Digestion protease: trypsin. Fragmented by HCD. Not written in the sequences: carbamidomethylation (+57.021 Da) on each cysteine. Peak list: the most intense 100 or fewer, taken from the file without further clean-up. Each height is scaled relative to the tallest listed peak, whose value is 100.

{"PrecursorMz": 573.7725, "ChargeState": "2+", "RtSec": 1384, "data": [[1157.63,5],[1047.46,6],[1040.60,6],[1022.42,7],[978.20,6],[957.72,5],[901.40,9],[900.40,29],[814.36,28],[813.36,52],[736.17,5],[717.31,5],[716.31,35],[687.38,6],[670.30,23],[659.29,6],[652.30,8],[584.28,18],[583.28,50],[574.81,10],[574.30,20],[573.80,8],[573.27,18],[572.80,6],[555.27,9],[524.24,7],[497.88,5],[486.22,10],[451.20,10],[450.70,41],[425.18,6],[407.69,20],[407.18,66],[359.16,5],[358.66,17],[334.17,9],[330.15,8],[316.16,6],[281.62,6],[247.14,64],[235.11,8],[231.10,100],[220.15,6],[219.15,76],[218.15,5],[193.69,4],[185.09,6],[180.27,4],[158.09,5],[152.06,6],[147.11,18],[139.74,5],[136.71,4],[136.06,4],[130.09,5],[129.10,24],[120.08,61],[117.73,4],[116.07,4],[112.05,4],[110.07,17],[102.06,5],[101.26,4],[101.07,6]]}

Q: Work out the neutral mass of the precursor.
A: (m/z − 1.00728) × 2 = 1145.530 Da.

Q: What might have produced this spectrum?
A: VFSPGPHGHPD, firm, 99%

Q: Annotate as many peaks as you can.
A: y2 = 231.10, a2 = 219.15, y8^2+ = 407.18, b2 = 247.14, Imm-F = 120.08, y8 = 813.36, internal PGPHGH = 583.28, y9^2+ = 450.70, y7 = 716.31, y9 = 900.40, y8 isotope = 814.36, y8^2+ isotope = 407.69, internal PGPHGH isotope = 584.28, y7^2+ = 358.66, Imm-H = 110.07, y9^2+ isotope = 451.20, y9 isotope = 901.40, b3 = 334.17, y6^2+ = 330.15, internal FS = 235.11, y10^2+ = 524.24, y5^2+ = 281.62, a2 isotope = 220.15, y4 = 425.18, internal SP = 185.09, y6 = 659.29, b3-18 = 316.16, y10 = 1047.46, y7 isotope = 717.31, y7^2+ isotope = 359.16

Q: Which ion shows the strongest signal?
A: m/z 231.10 represents y2, namely the last 2 residues (PD), charge 1+.

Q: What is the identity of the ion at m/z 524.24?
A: At m/z 524.24: y10^2+, corresponding to the last 10 residues (FSPGPHGHPD), charge 2+.

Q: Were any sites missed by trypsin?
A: None were missed.